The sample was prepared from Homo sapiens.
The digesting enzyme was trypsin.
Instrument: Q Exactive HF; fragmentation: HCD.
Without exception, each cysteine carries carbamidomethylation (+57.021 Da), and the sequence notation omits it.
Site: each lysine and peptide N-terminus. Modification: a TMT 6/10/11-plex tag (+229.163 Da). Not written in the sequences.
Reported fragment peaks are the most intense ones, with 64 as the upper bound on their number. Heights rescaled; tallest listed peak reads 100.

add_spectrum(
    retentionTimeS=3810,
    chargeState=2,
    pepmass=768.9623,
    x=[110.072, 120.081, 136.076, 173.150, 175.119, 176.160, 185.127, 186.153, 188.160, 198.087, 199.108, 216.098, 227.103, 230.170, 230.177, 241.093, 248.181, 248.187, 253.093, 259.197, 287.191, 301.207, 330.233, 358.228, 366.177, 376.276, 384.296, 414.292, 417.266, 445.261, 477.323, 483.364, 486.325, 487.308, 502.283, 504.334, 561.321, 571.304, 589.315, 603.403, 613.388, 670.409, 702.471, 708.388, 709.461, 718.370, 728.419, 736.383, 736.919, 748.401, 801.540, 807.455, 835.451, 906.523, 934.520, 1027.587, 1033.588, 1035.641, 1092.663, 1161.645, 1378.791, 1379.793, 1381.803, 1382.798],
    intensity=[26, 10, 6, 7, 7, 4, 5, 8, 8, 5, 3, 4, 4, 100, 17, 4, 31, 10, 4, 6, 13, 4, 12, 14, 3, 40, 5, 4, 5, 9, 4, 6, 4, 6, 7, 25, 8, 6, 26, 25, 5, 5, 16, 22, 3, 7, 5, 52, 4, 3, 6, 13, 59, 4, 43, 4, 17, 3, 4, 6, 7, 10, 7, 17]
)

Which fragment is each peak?
230.170: cleaved tag
835.451: b7
736.383: b6
934.520: b8
376.276: y1
589.315: b5
603.403: y3
504.334: y2
708.388: a6
1033.588: b9
702.471: y4
358.228: b2
807.455: a7
287.191: b1
330.233: a2
120.081: immonium F
445.261: b3
561.321: a5
502.283: b4
718.370: b6-H2O
1161.645: b10
259.197: a1
801.540: y5
571.304: b5-H2O
487.308: y2-NH3
417.266: a3
198.087: ASG-H2O internal
906.523: a8
1092.663: y8
216.098: ASG internal
486.325: y2-H2O
1035.641: y7

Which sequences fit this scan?
GASGSFVVVQK, confident, 99%

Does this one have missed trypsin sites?
No.

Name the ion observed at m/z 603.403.
The ion y3 accounts for m/z 603.403: the last 3 residues (VQK), charge 1+.

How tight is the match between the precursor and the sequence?
Theoretical m/z 768.9611; mass error +1.5 ppm.

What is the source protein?
Heterochromatin protein 1-binding protein 3 (HP1BP3, Q5SSJ5), residues 223 to 233.